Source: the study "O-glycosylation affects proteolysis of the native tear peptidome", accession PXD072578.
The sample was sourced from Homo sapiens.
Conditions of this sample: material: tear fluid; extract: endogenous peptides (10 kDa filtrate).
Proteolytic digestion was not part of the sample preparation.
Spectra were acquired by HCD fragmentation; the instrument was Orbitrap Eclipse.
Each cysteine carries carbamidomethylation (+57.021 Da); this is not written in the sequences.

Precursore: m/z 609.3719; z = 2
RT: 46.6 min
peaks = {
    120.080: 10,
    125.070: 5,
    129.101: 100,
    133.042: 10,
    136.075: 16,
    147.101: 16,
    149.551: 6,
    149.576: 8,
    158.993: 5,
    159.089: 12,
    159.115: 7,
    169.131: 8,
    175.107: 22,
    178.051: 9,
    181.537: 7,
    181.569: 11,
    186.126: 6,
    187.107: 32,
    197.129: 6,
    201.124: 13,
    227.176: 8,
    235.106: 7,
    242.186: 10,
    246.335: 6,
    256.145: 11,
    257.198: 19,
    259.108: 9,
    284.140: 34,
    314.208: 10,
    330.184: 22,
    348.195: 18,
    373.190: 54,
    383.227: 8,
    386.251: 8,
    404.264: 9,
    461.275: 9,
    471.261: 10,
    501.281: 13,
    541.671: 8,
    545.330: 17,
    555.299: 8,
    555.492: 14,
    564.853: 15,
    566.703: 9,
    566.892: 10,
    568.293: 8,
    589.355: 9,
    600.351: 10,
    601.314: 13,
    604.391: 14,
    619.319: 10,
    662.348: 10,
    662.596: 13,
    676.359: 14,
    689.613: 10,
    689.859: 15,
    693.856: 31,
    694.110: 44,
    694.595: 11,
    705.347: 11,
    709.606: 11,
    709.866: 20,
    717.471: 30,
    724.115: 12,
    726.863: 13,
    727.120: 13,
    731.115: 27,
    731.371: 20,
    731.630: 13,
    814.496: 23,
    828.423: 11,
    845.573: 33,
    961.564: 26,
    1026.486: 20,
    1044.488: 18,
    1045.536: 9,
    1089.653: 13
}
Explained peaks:
- 373.190: y3 +PWA
- 501.281: y4 +K
- 814.496: y7 +SLL
- 961.564: y8 +F
- 1089.653: y9 +K
- 545.330: y9(2+)
- 257.198: b2 +KK
- 404.264: b3 +F
- 604.391: b5 +SL
- 717.471: b6 +L
- 845.573: b7 +K
- 564.853: b9(2+) +PW
- 386.251: b3-H2O
- 314.208: internal SLL
- 330.184: internal FSL-H2O
- 348.195: internal FSL
- 120.080: immonium F
- 159.089: immonium W
Possible sequences:
1) KKFSLLKPWA 99%
Mods: none
Molecular formula: C61H96N14O12
Precursor mass error: -3.3 ppm
Intensity explained: 29%
Cleavages seen: 7 of 9
Source protein: Extracellular glycoprotein lacritin (LACRT, Q9GZZ8)
Taxon: Homo sapiens
Measured neutral mass: 1216.729 Da
Order not fixed by the main ion series: S4-L5, P8-W9